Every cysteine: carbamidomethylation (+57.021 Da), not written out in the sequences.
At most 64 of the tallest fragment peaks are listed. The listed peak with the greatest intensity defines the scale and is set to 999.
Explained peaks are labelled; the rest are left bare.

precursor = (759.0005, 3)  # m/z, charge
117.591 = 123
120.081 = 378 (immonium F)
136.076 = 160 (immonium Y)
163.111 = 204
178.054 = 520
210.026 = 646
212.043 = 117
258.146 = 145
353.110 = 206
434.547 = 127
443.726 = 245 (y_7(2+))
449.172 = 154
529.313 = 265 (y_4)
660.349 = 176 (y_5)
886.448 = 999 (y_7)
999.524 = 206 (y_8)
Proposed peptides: {"EDGSFYEFGEDIPEMPERK": 0.60, "none of these": 0.40}

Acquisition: The proteins underwent trypsin digestion. Run on Q Exactive, fragmented with HCD.